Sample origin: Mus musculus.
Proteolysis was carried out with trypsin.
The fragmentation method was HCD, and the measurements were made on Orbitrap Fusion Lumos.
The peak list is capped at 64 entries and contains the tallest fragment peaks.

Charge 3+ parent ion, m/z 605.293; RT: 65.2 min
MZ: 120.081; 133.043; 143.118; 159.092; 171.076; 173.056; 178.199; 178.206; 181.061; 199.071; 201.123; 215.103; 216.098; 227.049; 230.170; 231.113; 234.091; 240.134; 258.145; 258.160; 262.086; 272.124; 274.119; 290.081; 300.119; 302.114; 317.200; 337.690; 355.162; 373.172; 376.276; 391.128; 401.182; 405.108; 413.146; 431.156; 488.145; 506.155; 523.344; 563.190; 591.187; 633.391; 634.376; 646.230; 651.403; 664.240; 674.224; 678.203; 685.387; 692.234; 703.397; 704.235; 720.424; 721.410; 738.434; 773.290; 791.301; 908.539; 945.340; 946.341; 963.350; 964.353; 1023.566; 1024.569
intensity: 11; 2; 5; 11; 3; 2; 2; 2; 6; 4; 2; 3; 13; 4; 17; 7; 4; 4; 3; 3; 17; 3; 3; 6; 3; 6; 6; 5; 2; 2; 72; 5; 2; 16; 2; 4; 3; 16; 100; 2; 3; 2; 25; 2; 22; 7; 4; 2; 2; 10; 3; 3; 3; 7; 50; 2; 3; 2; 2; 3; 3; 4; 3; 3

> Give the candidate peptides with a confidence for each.
TC(cam)EDWVDGISQFK(tmt)
Assignment confidence: 99%

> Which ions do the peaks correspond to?
m/z 120.081: Imm-F
m/z 133.043: Imm-C(cam)
m/z 159.092: Imm-W
m/z 173.056: internal-DG
m/z 201.123: internal-IS
m/z 215.103: internal-VD
m/z 216.098: internal-SQ
m/z 230.170: intact tag
m/z 234.091: a2
m/z 240.134: internal-GIS-H2O
m/z 258.145: internal-GIS
m/z 262.086: b2
m/z 272.124: internal-VDG
m/z 274.119: internal-DW-CO
m/z 290.081: internal-C(cam)E
m/z 302.114: internal-DW
m/z 373.172: internal-DGIS
m/z 376.276: y1
m/z 391.128: b3
m/z 401.182: internal-DWV
m/z 405.108: internal-C(cam)ED
m/z 413.146: internal-EDW-H2O
m/z 431.156: internal-EDW
m/z 488.145: b4-H2O
m/z 506.155: b4
m/z 523.344: y2
m/z 591.187: internal-C(cam)EDW
m/z 633.391: y3-H2O
m/z 634.376: y3-NH3
m/z 651.403: y3
m/z 664.240: a5
m/z 674.224: b5-H2O
m/z 692.234: b5
m/z 720.424: y4-H2O
m/z 721.410: y4-NH3
m/z 738.434: y4
m/z 773.290: b6-H2O
m/z 791.301: b6
m/z 908.539: y6
m/z 945.340: b8-H2O
m/z 946.341: b8-H2O isotope
m/z 963.350: b8
m/z 1023.566: y7
m/z 1024.569: y7 isotope

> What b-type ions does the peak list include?
b2, b3, b4, b5, b6 and b8.

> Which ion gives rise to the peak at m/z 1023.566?
The peak at m/z 1023.566 is y7: the last 7 residues (DGISQFK), charge 1+.